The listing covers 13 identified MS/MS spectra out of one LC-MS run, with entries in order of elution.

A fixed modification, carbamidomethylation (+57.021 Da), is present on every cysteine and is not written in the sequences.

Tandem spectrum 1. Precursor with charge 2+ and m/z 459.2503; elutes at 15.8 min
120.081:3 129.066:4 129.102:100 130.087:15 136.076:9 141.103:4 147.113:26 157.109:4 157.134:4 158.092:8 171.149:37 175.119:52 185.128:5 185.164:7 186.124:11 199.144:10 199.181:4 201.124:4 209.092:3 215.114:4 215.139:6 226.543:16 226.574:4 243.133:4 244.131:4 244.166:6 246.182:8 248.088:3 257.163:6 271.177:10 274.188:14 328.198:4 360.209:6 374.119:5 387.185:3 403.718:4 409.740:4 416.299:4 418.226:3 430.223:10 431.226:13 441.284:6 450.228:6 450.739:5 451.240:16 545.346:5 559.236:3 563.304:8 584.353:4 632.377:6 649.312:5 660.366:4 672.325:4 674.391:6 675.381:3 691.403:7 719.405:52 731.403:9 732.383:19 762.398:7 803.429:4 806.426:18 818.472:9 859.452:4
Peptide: GKEEDIVK
ID confidence: 0.90
PTMs: none
Molecular formula: C39H68N10O15
Precursor error: -0.6 ppm
Protein: Oligopeptide/dipeptide ABC transporter, ATP-binding protein (Ferpe_1835, H9UEE3)
Measured neutral mass: 916.486 Da
Assignments: 129.102 y1-H2O; 130.087 y1-NH3; 147.113 y1; 186.124 b2; 246.182 y2; 450.739 parent-NH3 2+; 559.236 b5; 672.325 b6; 732.383 y6
Likely interfering peptide: VVSSELKR, 2+, precursor 459.27. Ions: 175.119 y1; 199.144 b2; 416.299 y3; 632.377 y5; 719.405 y6; 818.472 y7

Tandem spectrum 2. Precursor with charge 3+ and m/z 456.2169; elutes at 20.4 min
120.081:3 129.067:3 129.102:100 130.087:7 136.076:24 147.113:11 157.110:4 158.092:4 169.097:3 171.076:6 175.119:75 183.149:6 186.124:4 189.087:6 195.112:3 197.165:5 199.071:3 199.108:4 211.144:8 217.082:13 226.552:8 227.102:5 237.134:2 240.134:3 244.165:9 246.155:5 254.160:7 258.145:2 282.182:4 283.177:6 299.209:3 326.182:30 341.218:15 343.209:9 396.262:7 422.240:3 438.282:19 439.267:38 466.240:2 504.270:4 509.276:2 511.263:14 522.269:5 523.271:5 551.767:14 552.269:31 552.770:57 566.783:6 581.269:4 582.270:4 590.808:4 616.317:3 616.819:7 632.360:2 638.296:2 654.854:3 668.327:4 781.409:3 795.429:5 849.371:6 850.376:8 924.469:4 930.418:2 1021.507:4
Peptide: TDEPEYKEVEK
ID confidence: 0.99
PTMs: none
Molecular formula: C59H91N13O24
Precursor error: -0.8 ppm
Protein: Oligopeptide/dipeptide ABC transporter, ATP-binding protein (Ferpe_1459, H9UDD5)
Measured neutral mass: 1365.629 Da
Assignments: 129.102 y1-H2O; 130.087 y1-NH3; 136.076 immonium Y; 147.113 y1; 189.087 a2; 199.071 b2-H2O; 217.082 b2; 258.145 y2-H2O; 504.270 y4; 511.263 y8 2+; 566.783 y9-H2O 2+; 632.360 y5; 795.429 y6; 924.469 y7

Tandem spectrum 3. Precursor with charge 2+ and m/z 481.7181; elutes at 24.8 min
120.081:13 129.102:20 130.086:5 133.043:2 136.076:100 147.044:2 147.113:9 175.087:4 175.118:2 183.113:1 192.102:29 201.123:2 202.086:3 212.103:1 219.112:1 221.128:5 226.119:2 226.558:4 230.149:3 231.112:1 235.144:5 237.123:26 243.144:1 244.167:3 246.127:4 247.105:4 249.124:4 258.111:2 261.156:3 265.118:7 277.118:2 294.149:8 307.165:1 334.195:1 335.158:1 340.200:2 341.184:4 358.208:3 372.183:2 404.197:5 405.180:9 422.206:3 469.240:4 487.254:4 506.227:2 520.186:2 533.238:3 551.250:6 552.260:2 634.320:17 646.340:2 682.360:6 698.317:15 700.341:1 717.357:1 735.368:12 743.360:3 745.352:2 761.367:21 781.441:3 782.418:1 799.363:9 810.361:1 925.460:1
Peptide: YTFEQM(ox)K
ID confidence: 0.99
PTMs: oxidation on M6
Molecular formula: C43H63N9O14S
Precursor error: +0.1 ppm
Protein: Probable butyrate kinase (buk, H9UAE4)
Measured neutral mass: 961.422 Da
Assignments: 120.081 immonium F; 129.102 y1-H2O; 130.086 y1-NH3; 136.076 immonium Y; 147.113 y1; 221.128 int TF-CO; 230.149 y2-CH4SO; 231.112 int TF-H2O; 237.123 a2; 247.105 b2-H2O; 249.124 int TF; 258.111 int EQ; 265.118 b2; 277.118 y2-NH3; 294.149 y2; 358.208 y3-CH4SO; 404.197 y3-H2O; 405.180 y3-NH3; 422.206 y3; 487.254 y4-CH4SO; 506.227 int TFEQ; 533.238 y4-H2O; 551.250 y4; 634.320 y5-CH4SO; 698.317 y5; 735.368 y6-CH4SO; 799.363 y6

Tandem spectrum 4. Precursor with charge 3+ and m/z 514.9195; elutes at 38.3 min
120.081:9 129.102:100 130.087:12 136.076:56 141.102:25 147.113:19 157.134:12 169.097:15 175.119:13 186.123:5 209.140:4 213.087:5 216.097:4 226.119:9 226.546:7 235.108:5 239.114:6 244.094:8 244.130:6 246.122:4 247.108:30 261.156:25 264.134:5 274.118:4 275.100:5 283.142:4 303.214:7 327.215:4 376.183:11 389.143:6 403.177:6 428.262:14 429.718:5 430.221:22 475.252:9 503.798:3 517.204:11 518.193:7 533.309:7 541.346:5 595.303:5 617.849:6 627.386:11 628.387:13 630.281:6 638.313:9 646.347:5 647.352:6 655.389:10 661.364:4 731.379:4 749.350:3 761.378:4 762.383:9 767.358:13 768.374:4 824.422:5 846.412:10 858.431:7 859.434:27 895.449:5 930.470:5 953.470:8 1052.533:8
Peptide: QYNELKEYVDNK
ID confidence: 0.99
PTMs: none
Molecular formula: C68H103N17O24
Precursor error: +0.3 ppm
Protein: Uncharacterized protein (Ferpe_1292, H9UCX9)
Measured neutral mass: 1541.737 Da
Assignments: 129.102 y1-H2O; 130.087 y1-NH3; 136.076 immonium Y; 147.113 y1; 244.130 y2-NH3; 261.156 y2; 264.134 a2; 274.118 b2-H2O; 275.100 b2-NH3; 376.183 y3; 389.143 b3-NH3; 475.252 y4; 517.204 b4-H2O; 518.193 b4-NH3; 638.313 y5; 749.350 y6-H2O; 767.358 y6; 895.449 y7

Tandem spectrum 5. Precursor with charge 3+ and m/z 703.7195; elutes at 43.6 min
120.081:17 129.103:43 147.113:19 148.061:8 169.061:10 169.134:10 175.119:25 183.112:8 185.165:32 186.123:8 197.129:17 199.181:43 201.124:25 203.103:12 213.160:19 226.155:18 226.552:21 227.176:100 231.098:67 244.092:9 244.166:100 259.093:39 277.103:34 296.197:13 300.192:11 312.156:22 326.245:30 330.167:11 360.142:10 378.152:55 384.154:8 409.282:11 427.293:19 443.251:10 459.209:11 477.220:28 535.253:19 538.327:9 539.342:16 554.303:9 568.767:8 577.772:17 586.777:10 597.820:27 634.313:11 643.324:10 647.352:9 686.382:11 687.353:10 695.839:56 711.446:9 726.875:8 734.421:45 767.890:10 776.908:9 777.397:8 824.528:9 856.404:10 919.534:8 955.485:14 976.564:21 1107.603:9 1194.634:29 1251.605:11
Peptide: EGGASLAHPHSQIIATPVVPK
ID confidence: 0.90
PTMs: none
Molecular formula: C94H153N27O28
Precursor error: -0.6 ppm
Protein: Galactose-1-phosphate uridylyltransferase (Ferpe_0462, H9UAQ8)
Measured neutral mass: 2108.137 Da
Assignments: 129.103 y1-H2O; 147.113 y1; 169.061 b2-H2O; 226.155 y2-H2O; 244.092 b3; 244.166 y2; 384.154 b5-H2O; 577.772 b12-H2O 2+; 586.777 b12 2+; 634.313 b13-H2O 2+; 643.324 b13 2+; 711.446 y7; 726.875 b15-NH3 2+; 776.908 b16-H2O 2+; 777.397 b16-NH3 2+; 824.528 y8

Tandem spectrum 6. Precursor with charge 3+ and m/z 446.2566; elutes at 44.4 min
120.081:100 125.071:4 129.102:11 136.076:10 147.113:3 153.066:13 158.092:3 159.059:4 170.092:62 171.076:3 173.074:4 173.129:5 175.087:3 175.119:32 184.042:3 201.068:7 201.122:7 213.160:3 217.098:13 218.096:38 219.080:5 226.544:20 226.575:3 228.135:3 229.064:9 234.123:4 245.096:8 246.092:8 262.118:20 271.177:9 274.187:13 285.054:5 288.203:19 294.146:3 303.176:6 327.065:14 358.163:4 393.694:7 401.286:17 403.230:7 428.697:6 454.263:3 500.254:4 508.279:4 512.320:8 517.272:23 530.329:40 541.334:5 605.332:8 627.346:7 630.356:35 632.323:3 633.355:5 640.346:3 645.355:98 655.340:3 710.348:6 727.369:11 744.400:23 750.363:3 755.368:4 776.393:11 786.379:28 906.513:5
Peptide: YLKEVVPTLM(ox)K
ID confidence: 0.90
PTMs: oxidation on M10
Molecular formula: C62H105N13O17S
Precursor error: +0.6 ppm
Protein: Large ribosomal subunit protein uL5 (rplE, H9UD85)
Measured neutral mass: 1335.748 Da
Assignments: 129.102 y1-H2O; 136.076 immonium Y; 147.113 y1; 294.146 y2; 303.176 y5 2+; 508.279 y4; 517.272 b4-NH3; 541.334 y5-CH4SO; 605.332 y5; 633.355 b5
Likely interfering peptide: NMDEILR, 2+, precursor 445.72. Ions: 175.119 y1; 246.092 b2; 288.203 y2; 401.286 y3; 530.329 y4; 645.355 y5; 776.393 y6

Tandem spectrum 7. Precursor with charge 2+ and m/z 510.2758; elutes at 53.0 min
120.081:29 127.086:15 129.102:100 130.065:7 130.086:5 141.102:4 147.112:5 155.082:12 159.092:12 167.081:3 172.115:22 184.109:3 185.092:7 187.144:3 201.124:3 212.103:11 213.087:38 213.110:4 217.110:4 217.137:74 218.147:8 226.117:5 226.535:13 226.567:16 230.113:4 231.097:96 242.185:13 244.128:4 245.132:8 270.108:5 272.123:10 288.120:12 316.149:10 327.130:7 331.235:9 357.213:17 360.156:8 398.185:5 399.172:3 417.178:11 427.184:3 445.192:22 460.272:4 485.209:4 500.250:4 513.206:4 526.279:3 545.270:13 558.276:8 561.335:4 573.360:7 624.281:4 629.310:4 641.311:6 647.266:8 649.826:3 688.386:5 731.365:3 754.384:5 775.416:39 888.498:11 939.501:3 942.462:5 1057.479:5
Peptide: MLSDIEIAK
ID confidence: 0.99
PTMs: none
Molecular formula: C44H78N10O15S
Precursor error: +0.2 ppm
Protein: Formate--tetrahydrofolate ligase (fhs, H9UD42)
Measured neutral mass: 1018.537 Da
Assignments: 129.102 y1-H2O; 130.086 y1-NH3; 147.112 y1; 201.124 y2-NH3; 217.137 a2; 218.147 y2; 245.132 b2; 316.149 int LSD; 331.235 y3; 445.192 int SDIE; 460.272 y4; 573.360 y5; 688.386 y6; 775.416 y7; 888.498 y8

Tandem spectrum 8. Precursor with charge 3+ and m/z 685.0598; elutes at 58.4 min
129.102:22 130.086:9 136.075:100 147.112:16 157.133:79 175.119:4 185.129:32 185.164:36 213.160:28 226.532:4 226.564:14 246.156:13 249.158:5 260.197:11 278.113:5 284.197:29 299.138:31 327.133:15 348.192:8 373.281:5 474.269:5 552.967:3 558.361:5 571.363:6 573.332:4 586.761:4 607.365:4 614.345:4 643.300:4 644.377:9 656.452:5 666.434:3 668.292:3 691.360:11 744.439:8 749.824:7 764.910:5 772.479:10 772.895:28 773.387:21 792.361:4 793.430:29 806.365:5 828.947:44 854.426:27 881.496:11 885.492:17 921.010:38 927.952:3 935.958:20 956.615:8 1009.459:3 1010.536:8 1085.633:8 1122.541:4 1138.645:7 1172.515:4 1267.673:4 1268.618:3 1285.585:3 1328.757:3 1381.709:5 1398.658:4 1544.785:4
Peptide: VIAIAGAEDKEAIKAVVEAR
ID confidence: 0.99
PTMs: none
Molecular formula: C90H157N25O29
Precursor error: -0.2 ppm
Protein: Phosphotransacetylase (Ferpe_2063, H9UF16)
Measured neutral mass: 2052.158 Da
Assignments: 175.119 y1; 185.164 a2; 213.160 b2; 246.156 y2; 284.197 b3; 474.269 y4; 573.332 y5; 607.365 y11 2+; 614.345 y18 3+; 644.377 y6; 793.430 y15 2+; 828.947 y16 2+; 885.492 y17 2+; 921.010 y18 2+; 1085.633 y10; 1328.757 y12
Likely interfering peptide: ALYYYNEKEHWNALIK, 3+, precursor 685.68. Ions: 147.112 y1; 185.129 b2; 260.197 y2; 348.192 b3; 373.281 y3; 558.361 y5; 744.439 y6; 881.496 y7; 1010.536 y8; 1267.673 y10; 1544.785 y12

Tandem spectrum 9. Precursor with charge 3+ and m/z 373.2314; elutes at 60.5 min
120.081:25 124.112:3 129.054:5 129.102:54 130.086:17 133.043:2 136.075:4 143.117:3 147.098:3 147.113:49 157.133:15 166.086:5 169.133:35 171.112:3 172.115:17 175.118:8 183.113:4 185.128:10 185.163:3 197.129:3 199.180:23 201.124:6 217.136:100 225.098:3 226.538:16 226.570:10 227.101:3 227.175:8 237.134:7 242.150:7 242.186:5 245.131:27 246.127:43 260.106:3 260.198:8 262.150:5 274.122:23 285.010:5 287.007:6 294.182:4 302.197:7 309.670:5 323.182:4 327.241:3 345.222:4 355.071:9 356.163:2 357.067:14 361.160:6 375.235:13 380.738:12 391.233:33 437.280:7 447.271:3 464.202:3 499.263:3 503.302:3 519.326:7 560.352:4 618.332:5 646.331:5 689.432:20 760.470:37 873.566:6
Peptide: IMLAGLKPFK
ID confidence: 0.99
PTMs: none
Molecular formula: C54H92N12O11S
Precursor error: -0.5 ppm
Protein: Cellobiose phosphorylase (Ferpe_0439, H9UAN6)
Measured neutral mass: 1116.672 Da
Assignments: 120.081 immonium F; 129.102 y1-H2O; 130.086 y1-NH3; 143.117 int GL-CO; 147.113 y1; 157.133 int LA-CO; 171.112 int GL; 185.128 int LA; 217.136 a2; 242.150 int LAG; 242.186 int LK; 245.131 b2; 294.182 y2; 345.222 y6 2+; 380.738 y7 2+; 391.233 y3; 437.280 y8 2+; 519.326 y4; 689.432 y6; 760.470 y7

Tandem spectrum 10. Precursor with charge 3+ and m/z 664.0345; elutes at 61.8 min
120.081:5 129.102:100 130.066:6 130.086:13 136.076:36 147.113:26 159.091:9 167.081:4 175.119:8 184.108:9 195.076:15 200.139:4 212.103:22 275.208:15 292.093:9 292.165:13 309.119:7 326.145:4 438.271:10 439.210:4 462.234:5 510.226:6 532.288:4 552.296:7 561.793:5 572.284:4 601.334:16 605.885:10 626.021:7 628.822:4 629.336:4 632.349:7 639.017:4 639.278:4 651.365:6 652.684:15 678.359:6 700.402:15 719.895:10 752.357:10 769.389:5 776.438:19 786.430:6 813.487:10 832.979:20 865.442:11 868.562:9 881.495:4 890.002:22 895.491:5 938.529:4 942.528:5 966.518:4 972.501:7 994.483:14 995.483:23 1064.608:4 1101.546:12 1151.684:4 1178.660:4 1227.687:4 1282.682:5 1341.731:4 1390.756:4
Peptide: NPNLIRPGWEIVYYKK
ID confidence: 0.99
PTMs: none
Molecular formula: C95H144N24O23
Precursor error: -1.0 ppm
Protein: 5'-nucleotidase/2',3'-cyclic phosphodiesterase-like hydrolase (Ferpe_1001, H9UC67)
Measured neutral mass: 1989.082 Da
Assignments: 129.102 y1-H2O; 130.086 y1-NH3; 136.076 immonium Y; 147.113 y1; 159.091 immonium W; 184.108 a2; 195.076 b2-NH3; 212.103 b2; 275.208 y2; 292.165 int YK; 309.119 b3-NH3; 326.145 b3; 438.271 y3; 601.334 y4; 626.021 y15 3+; 700.402 y5; 719.895 y11 2+; 776.438 y12 2+; 813.487 y6; 832.979 y13 2+; 881.495 y14-NH3 2+; 890.002 y14 2+; 938.529 y15 2+; 942.528 y7; 1282.682 y10

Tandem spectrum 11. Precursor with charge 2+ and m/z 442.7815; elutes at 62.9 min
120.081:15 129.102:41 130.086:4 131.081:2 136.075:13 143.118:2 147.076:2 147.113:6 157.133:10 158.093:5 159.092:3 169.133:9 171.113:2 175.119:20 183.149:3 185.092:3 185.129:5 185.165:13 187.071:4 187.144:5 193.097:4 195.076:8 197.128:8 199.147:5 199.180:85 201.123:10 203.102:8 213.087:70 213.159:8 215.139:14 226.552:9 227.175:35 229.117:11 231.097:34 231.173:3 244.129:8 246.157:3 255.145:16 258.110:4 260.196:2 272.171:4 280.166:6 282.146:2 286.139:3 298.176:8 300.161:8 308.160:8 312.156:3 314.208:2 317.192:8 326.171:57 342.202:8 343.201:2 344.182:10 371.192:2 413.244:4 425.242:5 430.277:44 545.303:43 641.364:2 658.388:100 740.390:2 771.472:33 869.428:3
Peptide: ILLDIAAR
ID confidence: 0.99
PTMs: none
Molecular formula: C40H73N11O11
Precursor error: -0.7 ppm
Protein: Phosphate uptake regulator (Ferpe_0397, H9UAJ4)
Measured neutral mass: 883.548 Da
Assignments: 157.133 int IA-CO; 158.093 y1-NH3; 175.119 y1; 185.129 int IA; 199.180 a2; 201.123 int LD-CO; 227.175 b2; 229.117 int LD; 246.157 y2; 317.192 y3; 342.202 int LLD; 371.192 int DIAA; 430.277 y4; 545.303 y5; 641.364 y6-NH3; 658.388 y6; 771.472 y7

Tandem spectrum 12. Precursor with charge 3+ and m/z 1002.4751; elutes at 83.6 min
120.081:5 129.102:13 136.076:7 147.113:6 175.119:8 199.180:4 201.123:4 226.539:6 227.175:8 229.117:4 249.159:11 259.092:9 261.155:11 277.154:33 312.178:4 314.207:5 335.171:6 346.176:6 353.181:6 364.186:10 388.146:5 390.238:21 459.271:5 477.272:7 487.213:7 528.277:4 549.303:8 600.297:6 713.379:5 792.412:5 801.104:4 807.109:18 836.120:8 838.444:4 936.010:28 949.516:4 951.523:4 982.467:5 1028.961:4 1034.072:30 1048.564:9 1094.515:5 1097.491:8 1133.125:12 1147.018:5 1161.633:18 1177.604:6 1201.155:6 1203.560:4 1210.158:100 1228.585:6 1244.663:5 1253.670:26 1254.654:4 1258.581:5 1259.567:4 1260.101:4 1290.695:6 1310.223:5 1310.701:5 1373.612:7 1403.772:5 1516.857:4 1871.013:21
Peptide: GGDTGVLLVHGFTGSPHDFEYMANELNK
ID confidence: 0.90
PTMs: none
Molecular formula: C133H197N35O43S
Precursor error: +0.3 ppm
Protein: Esterase/lipase (Ferpe_1187, H9UCN7)
Measured neutral mass: 3004.403 Da
Assignments: 120.081 immonium F; 129.102 y1-H2O; 136.076 immonium Y; 147.113 y1; 261.155 y2; 388.146 b5; 487.213 b6; 600.297 b7; 713.379 b8; 949.516 b10; 982.467 y8; 1028.961 y18 2+; 1097.491 y19 2+; 1147.018 y20 2+; 1203.560 y21 2+; 1254.654 b13; 1258.581 y10; 1260.101 y22 2+; 1373.612 y11

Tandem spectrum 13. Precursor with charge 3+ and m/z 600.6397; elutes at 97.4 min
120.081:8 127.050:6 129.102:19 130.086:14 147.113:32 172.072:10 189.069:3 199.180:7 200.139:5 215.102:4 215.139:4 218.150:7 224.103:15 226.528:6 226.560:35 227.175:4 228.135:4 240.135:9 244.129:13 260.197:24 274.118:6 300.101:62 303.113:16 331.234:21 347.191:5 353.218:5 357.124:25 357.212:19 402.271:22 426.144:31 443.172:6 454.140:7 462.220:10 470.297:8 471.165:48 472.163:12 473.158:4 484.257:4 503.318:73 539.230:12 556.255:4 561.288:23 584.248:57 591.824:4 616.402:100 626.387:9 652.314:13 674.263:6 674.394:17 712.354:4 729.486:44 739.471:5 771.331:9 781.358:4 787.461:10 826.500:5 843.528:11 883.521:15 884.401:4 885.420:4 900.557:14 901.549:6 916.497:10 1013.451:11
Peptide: DWKEDPLEIIVDEAK
ID confidence: 0.90
PTMs: none
Molecular formula: C81H126N18O28
Precursor error: -0.9 ppm
Protein: Glycosyl hydrolase-like 10 domain-containing protein (Ferpe_1019, H9UC85)
Measured neutral mass: 1798.897 Da
Assignments: 129.102 y1-H2O; 130.086 y1-NH3; 147.113 y1; 200.139 y2-H2O; 218.150 y2; 274.118 a2; 347.191 y3; 462.220 y4; 561.288 y5; 771.331 b6; 787.461 y7; 916.497 y8; 1013.451 b8

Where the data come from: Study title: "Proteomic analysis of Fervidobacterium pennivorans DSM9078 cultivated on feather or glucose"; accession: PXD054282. Source organism: Fervidobacterium pennivorans DSM 9078. Recorded for this sample: strain: DSM 9078; genome: CP003260. The sample was digested using trypsin. These spectra were measured on Orbitrap Exploris 480.